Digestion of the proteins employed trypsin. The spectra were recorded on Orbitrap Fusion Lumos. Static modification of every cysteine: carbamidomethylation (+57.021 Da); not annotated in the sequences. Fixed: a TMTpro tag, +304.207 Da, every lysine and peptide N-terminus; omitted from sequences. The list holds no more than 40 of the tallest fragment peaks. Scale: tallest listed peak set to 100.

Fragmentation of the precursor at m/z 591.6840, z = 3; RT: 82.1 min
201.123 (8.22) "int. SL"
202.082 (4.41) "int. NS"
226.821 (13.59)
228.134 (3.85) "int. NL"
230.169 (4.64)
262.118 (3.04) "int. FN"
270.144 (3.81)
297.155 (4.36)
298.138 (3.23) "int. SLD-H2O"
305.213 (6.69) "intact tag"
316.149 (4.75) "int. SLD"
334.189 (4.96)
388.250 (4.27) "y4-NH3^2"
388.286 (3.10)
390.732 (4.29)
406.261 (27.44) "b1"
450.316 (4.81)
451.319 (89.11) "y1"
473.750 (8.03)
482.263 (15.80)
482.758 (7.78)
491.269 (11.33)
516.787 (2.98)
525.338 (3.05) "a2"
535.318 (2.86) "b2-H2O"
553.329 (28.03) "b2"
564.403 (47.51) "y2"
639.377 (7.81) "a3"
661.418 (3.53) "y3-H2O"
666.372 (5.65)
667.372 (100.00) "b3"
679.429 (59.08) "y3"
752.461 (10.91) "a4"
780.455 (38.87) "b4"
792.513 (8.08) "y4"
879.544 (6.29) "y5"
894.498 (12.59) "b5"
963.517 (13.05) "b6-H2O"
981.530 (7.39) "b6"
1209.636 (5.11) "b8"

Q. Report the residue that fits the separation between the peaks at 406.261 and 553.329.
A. A residue mass of 147.068, that of phenylalanine (F), matches the observed gap of 147.068.

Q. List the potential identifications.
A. TFNLNSLDIK [firm]

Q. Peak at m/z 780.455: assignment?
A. m/z 780.455, ion b4, the first 4 residues (TFNL), charge 1+.

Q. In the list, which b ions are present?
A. b1, b2, b3, b4, b5, b6 and b8.

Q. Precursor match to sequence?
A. Error -1.6 ppm vs. calculated m/z 591.6849.